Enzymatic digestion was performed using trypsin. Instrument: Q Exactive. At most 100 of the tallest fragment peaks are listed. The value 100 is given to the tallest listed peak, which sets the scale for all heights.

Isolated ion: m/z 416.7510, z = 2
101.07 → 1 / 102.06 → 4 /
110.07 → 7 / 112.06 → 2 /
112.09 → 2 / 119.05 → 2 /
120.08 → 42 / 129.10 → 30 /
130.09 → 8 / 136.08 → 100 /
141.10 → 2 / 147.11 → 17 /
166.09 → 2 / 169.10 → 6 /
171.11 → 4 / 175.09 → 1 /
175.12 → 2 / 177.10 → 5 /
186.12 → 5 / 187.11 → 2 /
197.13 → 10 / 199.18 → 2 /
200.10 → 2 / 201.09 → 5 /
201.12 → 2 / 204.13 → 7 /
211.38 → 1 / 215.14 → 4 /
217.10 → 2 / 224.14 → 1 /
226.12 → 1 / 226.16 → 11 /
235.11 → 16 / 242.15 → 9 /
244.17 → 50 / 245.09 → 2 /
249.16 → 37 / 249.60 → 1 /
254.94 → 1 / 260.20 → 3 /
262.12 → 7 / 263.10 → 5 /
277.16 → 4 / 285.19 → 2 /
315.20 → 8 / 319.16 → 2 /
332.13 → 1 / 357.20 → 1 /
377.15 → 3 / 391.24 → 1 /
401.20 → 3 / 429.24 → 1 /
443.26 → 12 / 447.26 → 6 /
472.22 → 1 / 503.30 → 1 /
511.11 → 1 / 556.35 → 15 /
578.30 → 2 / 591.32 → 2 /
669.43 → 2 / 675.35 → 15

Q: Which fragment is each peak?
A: 147.11 (y(1) +K), 244.17 (y(2) +P), 315.20 (y(3) +A), 443.26 (y(5) +GA), 556.35 (y(6) +L), 669.43 (y(7) +L), 277.16 (b(2) +YL), 129.10 (y(1)-H2O), 130.09 (y(1)-NH3), 226.16 (y(2)-H2O), 249.16 (a(2)), 141.10 (int AP-CO), 169.10 (int AP), 171.11 (int LG), 200.10 (int GAA), 242.15 (int LGA), 136.08 (immonium Y)

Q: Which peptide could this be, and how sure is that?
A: {"YLLGAAPK": "confident"}

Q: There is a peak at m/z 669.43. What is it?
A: The m/z 669.43 peak is y(7), meaning the last 7 residues (LLGAAPK), charge 1+.

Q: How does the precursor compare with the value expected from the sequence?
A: That is an error of +2.4 ppm, since the calculated m/z is 416.7500.